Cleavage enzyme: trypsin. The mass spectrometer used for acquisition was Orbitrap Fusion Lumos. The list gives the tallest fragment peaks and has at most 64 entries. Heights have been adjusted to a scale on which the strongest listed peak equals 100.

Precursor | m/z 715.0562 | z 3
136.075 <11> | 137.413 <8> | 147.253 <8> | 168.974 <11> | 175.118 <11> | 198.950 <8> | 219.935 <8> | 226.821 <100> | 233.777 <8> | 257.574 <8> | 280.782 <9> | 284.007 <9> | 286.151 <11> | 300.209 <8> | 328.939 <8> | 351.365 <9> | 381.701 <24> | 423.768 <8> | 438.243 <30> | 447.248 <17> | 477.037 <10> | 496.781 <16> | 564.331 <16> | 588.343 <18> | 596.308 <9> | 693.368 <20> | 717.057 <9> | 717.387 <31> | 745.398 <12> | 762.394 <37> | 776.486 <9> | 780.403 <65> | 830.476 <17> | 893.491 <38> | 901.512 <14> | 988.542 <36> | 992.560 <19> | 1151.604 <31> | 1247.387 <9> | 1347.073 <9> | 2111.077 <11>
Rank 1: [TMTpro]-STAESIVYSALETLAQR [99%]
Precursor error: -1.2 ppm
Explained intensity: 50%
Peak assignments:
ion	m/z
y1	175.118
y5	588.343
y6	717.387
y7	830.476
y8	901.512
y9	988.542
y10	1151.604
b3	564.331
b4	693.368
b5	780.403
b6	893.491
b7	992.560
y2-NH3	286.151
b5-H2O	762.394
imm Y	136.075